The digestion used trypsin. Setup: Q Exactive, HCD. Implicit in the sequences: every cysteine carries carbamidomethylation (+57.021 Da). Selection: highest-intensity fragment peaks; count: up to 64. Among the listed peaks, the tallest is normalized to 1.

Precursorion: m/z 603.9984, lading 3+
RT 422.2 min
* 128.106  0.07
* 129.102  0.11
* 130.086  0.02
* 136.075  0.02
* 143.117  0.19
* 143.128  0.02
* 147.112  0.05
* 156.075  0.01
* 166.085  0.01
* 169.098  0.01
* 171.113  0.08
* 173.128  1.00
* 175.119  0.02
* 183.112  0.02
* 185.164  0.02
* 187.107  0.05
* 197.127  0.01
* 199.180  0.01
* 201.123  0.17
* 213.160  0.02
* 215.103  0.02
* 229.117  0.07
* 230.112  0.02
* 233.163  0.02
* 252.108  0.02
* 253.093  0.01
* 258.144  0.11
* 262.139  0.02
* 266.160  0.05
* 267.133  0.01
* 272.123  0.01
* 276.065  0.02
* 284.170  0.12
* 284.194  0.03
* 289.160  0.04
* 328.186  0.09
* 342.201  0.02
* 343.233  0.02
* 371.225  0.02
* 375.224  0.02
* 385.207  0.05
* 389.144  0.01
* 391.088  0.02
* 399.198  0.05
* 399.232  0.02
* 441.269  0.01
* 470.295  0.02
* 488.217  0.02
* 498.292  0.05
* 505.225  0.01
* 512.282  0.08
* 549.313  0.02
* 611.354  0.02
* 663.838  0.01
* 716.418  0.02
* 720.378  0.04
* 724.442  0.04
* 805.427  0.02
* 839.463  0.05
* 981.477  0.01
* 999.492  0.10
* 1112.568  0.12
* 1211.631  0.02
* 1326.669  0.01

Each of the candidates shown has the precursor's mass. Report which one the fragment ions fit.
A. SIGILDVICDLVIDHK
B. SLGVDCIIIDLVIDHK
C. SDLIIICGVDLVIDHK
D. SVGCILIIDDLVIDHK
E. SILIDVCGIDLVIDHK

A = SIGILDVICDLVIDHK. b and y ions that find a matching peak: 17 for A, 10 for B, 7 for C, 8 for D and 9 for E.

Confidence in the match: 99%
Peak assignments: 129.102: y1-18, 130.086: y1-17, 143.117: int. IG-28, 147.112: y1, 171.113: int. IG, 173.128: a2, 183.112: b2-18, 185.164: int. VI-28, 187.107: int. DV-28, 201.123: b2, 213.160: int. VI, 215.103: int. DV, 229.117: int. LD, 253.093: int. DH, 258.144: b3, 266.160: y2-18, 276.065: int. CD, 284.170: y2, 284.194: int. IGI, 328.186: int. LDV, 342.201: int. ILD, 343.233: a4, 371.225: b4, 399.198: y3, 441.269: int. ILDV, 488.217: int. DVIC, 512.282: y4, 611.354: y5, 663.838: y11^2, 720.378: y12^2, 724.442: y6, 805.427: y14^2, 839.463: y7, 981.477: y8-18, 999.492: y8, 1112.568: y9, 1211.631: y10, 1326.669: y11